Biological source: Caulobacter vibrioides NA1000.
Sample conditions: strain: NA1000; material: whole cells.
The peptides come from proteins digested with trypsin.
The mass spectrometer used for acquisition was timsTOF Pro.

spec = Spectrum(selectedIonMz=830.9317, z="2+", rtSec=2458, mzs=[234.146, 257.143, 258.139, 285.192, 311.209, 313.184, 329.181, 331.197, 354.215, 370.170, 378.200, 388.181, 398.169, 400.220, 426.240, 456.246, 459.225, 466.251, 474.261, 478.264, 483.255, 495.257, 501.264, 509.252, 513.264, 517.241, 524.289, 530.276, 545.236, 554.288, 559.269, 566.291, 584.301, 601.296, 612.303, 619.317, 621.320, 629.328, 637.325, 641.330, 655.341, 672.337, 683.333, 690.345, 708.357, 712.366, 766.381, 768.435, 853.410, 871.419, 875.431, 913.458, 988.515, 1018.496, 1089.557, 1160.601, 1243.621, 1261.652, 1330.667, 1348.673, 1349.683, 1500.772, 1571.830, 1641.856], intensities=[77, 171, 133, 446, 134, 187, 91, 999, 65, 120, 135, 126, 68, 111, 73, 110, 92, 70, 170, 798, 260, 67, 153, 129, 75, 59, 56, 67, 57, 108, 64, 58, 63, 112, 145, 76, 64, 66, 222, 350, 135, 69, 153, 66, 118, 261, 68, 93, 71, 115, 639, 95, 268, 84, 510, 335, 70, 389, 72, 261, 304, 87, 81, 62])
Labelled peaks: 234.146 y2 | 285.192 a4 | 313.184 b4 | 329.181 int. AGIS | 331.197 y3 | 378.200 int. TLY | 398.169 int. YAY | 400.220 b5 | 478.264 y4 | 483.255 b6-H2O | 501.264 b6 | 545.236 int. YAYF | 554.288 b7-H2O | 641.330 y5 | 655.341 b8-H2O | 712.366 y6 | 768.435 b9-H2O | 875.431 y7 | 988.515 y8 | 1089.557 y9 | 1160.601 y10 | 1243.621 y11-H2O | 1261.652 y11 | 1330.667 b13 | 1348.673 y12 | 1349.683 y12 iso1 | 1500.772 y14-H2O | 1571.830 y15-H2O
Interpretation: AAGISTATLYAYFPSK
Probability correct: 0.99
Other candidates: none
PTMs: none
Precursor mass error: -1.2 ppm
Intensity explained: 68%
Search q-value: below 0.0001